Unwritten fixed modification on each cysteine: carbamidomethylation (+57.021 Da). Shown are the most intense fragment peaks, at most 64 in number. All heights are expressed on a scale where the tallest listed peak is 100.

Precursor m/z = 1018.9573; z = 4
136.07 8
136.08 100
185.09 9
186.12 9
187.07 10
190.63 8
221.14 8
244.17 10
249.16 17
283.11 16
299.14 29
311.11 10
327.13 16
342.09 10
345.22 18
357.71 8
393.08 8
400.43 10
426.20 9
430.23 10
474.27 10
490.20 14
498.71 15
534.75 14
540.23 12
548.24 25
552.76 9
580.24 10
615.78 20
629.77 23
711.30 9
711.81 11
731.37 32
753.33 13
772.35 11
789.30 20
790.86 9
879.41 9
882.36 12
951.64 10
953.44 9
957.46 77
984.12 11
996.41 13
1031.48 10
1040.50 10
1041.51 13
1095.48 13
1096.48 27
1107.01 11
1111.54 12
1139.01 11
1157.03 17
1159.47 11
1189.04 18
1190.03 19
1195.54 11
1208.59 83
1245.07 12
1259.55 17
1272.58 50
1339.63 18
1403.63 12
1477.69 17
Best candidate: M(ox)YGEKQENVYYYITTLNENYHMPAM(ox)PEGAEEGIR [90%]
PTMs: oxidation on M1 and oxidation on M25; Error: +0.9 ppm; Explained intensity: 62%; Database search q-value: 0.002
Peak annotations: 136.08 imm(Y), 187.07 GE internal, 283.11 a2, 299.14 YY-CO internal, 311.11 b2, 327.13 YY internal, 345.22 y3, 426.20 VYY internal, 430.23 TTLN internal, 474.27 y4, 490.20 b8-NH3++, 498.71 b8++, 548.24 b9++, 629.77 b10++, 711.30 b11++, 711.81 b11++ M+1, 731.37 y7, 753.33 b6, 882.36 b7, 957.46 y9, 996.41 b8, 1031.48 b9-CH4SO, 1040.50 y10-CH4SO, 1095.48 b9, 1111.54 y11-CH4SO, 1208.59 y12-CH4SO, 1245.07 y22++, 1272.58 y12, 1339.63 y13-CH4SO, 1403.63 y13

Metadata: The sample is from Escherichia coli. Recorded for this sample: material: Fanconi anaemia monoubiquitin ligase complex; extract: SCX fractionation; fraction: SCX 16. The protease used was trypsin. Instrument used: Q Exactive.